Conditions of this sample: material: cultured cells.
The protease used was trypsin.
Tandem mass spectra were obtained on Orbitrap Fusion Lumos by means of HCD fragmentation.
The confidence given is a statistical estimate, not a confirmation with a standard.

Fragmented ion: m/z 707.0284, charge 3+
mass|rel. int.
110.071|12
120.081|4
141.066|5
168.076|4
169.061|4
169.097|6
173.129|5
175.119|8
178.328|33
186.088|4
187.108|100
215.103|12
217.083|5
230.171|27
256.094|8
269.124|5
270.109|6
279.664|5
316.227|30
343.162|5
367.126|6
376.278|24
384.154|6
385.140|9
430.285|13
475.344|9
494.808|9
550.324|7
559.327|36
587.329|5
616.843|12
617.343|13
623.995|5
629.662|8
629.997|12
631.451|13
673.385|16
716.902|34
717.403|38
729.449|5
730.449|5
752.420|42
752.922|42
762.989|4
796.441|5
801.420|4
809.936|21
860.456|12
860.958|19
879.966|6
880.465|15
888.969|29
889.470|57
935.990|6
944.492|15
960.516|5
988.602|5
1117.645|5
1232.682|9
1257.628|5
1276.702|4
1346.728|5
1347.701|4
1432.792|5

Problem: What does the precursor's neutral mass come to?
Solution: Neutral mass = 3 × (m/z − 1.00728) = 2118.063 Da.

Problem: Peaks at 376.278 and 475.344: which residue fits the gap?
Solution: The spacing of 99.066 matches valine (V), whose residue mass is 99.068.

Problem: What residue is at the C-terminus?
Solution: The residue is lysine (K).

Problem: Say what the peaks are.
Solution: 376.28 = y1 +K[+229.1629]; 475.34 = y2 +V; 631.45 = y3 +R; 316.23 = y3++; 430.29 = y5++ +LD; 988.60 = y6 +E; 494.81 = y6++; 1117.65 = y7 +E; 559.33 = y7++; 1232.68 = y8 +D; 616.84 = y8++; 673.39 = y9++ +L; 1432.79 = y10 +S; 716.90 = y10++; 752.42 = y11++ +A; 809.94 = y12++ +D; 860.46 = y13++ +T; 888.97 = y14++ +G; 215.10 = b2 +DV; 343.16 = b3 +Q; 729.45 = y4-NH3; 550.32 = y7-H2O++; 801.42 = y12-NH3++; 879.97 = y14-H2O++; 880.47 = y14-NH3++; 944.49 = y15-NH3++; 187.11 = a2; 186.09 = int(QG); 217.08 = int(TD); 230.17 = intact tag; 617.34 = y8++ M+1; 717.40 = y10++ M+1; 752.92 = y11++ M+1; 860.96 = y13++ M+1; 889.47 = y14++ M+1

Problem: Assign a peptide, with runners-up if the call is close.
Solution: DVQGTDASLDEELDRVK[+229.1629] [near certain]

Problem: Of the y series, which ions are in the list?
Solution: y1, y2, y3, y5, y6, y7, y8, y9, y10, y11, y12, y13 and y14.

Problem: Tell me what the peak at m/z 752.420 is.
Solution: Peak at m/z 752.420, assigned y11++: the last 11 residues (ASLDEELDRVK), charge 2+.

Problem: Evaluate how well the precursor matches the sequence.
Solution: From the calculated m/z, 707.0287, an error of -0.5 ppm follows.

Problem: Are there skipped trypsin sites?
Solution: Cleavage did not occur after R15; the total is 1.